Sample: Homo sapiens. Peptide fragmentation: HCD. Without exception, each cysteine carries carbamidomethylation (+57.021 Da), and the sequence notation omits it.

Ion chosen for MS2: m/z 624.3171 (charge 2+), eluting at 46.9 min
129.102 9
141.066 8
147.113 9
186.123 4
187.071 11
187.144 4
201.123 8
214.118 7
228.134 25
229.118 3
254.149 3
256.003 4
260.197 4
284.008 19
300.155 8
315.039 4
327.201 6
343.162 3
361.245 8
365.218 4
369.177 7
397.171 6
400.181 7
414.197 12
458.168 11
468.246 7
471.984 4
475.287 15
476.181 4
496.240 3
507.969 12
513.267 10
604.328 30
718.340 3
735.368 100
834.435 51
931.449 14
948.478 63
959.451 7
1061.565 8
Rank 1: ADINVMENTIK, 99%
Monoisotopic mass: 1246.6227 Da
Precursor error: -2.5 ppm
Bonds covered: 9 of 10
Species: Homo sapiens
Order not fixed by the main ion series: A1-D2
Annotation:
| m/z | ion |
|---|---|
| 129.102 | y1-18 |
| 147.113 | y1 |
| 186.123 | internal NV-28 |
| 187.071 | b2 |
| 201.123 | internal DI-28 |
| 214.118 | internal NV |
| 228.134 | internal IN |
| 229.118 | internal DI |
| 260.197 | y2 |
| 300.155 | b3 |
| 327.201 | internal INV |
| 343.162 | internal DIN |
| 361.245 | y3 |
| 397.171 | b4-17 |
| 414.197 | b4 |
| 475.287 | y4 |
| 476.181 | internal MENT |
| 496.240 | b5-17 |
| 513.267 | b5 |
| 604.328 | y5 |
| 718.340 | y6-17 |
| 735.368 | y6 |
| 834.435 | y7 |
| 931.449 | y8-17 |
| 948.478 | y8 |
| 1061.565 | y9 |